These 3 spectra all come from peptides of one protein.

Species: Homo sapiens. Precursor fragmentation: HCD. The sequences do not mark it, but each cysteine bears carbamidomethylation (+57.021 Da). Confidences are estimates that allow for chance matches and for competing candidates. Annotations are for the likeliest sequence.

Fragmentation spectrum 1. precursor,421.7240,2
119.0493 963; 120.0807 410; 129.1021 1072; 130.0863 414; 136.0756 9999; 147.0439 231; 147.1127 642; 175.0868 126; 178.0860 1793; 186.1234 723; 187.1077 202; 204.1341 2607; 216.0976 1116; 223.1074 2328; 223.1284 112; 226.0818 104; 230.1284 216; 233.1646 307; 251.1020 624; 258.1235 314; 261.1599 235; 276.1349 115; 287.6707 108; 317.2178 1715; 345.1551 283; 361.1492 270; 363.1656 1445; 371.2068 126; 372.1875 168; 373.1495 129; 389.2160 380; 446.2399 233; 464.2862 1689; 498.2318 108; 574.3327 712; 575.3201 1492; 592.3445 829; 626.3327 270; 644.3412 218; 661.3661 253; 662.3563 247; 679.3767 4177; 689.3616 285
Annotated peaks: Imm-F 120.0807; y1-H2O+ 129.1021; y1-NH3+ 130.0863; Imm-Y 136.0756; y1+ 147.1127; y2-H2O+ 186.1234; y2-NH3+ 187.1077; y2+ 204.1341; internal SQ 216.0976; a2+ 223.1074; internal FL-CO 233.1646; b2+ 251.1020; internal FL 261.1599; internal QF 276.1349; y3+ 317.2178; internal SQF-H2O 345.1551; b3-H2O+ 361.1492; internal SQF 363.1656; internal QFL 389.2160; internal QFLG 446.2399; y4+ 464.2862; y5-NH3+ 575.3201; y5+ 592.3445; y6-H2O+ 661.3661; y6-NH3+ 662.3563; y6+ 679.3767
Best candidate: YSQFLGK (99%)

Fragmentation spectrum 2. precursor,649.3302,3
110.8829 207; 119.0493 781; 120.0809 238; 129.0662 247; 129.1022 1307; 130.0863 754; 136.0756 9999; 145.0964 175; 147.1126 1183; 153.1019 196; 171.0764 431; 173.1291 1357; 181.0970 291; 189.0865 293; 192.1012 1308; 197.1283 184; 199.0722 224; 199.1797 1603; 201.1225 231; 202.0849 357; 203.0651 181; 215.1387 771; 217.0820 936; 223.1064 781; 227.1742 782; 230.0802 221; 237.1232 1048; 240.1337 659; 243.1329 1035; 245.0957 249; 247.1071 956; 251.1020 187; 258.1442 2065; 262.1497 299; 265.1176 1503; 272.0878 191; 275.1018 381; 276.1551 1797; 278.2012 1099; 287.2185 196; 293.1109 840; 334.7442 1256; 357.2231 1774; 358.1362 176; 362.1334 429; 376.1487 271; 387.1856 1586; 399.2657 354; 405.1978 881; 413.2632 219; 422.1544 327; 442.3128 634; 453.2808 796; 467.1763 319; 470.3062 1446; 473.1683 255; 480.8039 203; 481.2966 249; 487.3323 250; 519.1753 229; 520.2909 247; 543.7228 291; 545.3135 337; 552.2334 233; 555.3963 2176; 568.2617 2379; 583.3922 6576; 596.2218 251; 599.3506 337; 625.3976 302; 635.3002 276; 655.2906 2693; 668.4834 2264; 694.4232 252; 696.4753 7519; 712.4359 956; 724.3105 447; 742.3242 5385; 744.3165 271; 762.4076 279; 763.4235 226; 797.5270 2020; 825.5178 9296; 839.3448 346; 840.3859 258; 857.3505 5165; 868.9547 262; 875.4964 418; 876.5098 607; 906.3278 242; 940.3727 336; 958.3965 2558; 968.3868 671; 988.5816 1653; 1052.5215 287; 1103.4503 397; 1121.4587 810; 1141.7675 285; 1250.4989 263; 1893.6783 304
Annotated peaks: y1-H2O+ 129.1022; y1-NH3+ 130.0863; Imm-Y 136.0756; y1+ 147.1126; a2+ 173.1291; internal TD-CO 189.0865; internal TD-H2O 199.0722; internal LL-CO 199.1797; b2+ 201.1225; internal DS 203.0651; internal LE-CO 215.1387; internal TD 217.0820; internal SY-CO 223.1064; internal LL 227.1742; internal YT-CO 237.1232; internal LE 243.1329; internal YT-H2O 247.1071; internal SY 251.1020; y2-H2O+ 258.1442; internal YT 265.1176; internal EY-H2O 275.1018; y2+ 276.1551; internal EY 293.1109; b3+ 357.2231; y3-H2O+ 387.1856; y3+ 405.1978; b7++ 413.2632; internal YEE 422.1544; a4+ 442.3128; b4-NH3+ 453.2808; internal YTDS 467.1763; b4+ 470.3062; b9++ 545.3135; y9-H2O++ 552.2334; a5+ 555.3963; y4+ 568.2617; b5+ 583.3922; y5+ 655.2906; a6+ 668.4834; b6+ 696.4753; y6-H2O+ 724.3105; y6+ 742.3242; a7+ 797.5270; b7+ 825.5178; y7-H2O+ 839.3448; y7+ 857.3505; y8+ 958.3965; b8+ 988.5816; y9-H2O+ 1103.4503; y9+ 1121.4587; y10+ 1250.4989
Best candidate: SIRLLLEYTDSSYEEK (99%)

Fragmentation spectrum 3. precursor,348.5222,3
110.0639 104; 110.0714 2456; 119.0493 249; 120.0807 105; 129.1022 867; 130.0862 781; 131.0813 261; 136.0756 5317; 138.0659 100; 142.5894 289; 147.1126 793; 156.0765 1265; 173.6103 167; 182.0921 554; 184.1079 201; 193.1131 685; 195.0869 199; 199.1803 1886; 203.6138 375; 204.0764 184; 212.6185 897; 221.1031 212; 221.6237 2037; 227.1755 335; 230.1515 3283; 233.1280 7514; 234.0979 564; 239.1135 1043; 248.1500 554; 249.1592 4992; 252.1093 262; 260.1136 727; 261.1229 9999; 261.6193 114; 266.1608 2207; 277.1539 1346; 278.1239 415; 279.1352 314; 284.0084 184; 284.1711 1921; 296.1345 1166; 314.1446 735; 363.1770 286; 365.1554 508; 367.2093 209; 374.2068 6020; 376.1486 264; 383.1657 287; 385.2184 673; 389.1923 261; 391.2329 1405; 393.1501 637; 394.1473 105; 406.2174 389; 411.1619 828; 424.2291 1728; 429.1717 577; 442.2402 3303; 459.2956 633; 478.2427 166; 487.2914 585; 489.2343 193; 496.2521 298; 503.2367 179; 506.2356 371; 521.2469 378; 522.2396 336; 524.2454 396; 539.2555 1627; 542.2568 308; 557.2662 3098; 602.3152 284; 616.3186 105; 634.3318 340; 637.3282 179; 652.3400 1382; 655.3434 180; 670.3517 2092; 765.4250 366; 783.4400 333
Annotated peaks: Imm-H 110.0714; y1-H2O+ 129.1022; y1-NH3+ 130.0862; Imm-Y 136.0756; y2++ 142.5894; y1+ 147.1126; y3-H2O++ 184.1079; y3++ 193.1131; internal LI-CO 199.1803; y4-H2O++ 212.6185; internal TH-H2O 221.1031; y4++ 221.6237; internal LI 227.1755; a2+ 233.1280; internal TH 239.1135; internal YL-CO 249.1592; b2+ 261.1229; y2-H2O+ 266.1608; internal YL 277.1539; internal GTH-H2O 278.1239; y5++ 279.1352; y2+ 284.1711; internal GTH 296.1345; y3-H2O+ 367.2093; b3+ 374.2068; y3+ 385.2184; internal DGTH 411.1619; y4-H2O+ 424.2291; y4+ 442.2402; a4+ 459.2956; b4+ 487.2914; y5-H2O+ 539.2555; y5+ 557.2662; b5+ 602.3152; y6-H2O+ 652.3400; y6+ 670.3517; y7-H2O+ 765.4250; y7+ 783.4400
Best candidate: PYLIDGTHK (99%)

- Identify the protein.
  Glutathione S-transferase Mu 2 (GSTM2, P28161).

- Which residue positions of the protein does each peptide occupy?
  SIRLLLEYTDSSYEEK (16-31), PYLIDGTHK (61-69), YSQFLGK (138-144).

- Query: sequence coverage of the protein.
  32 of the 218 residues, or 15%.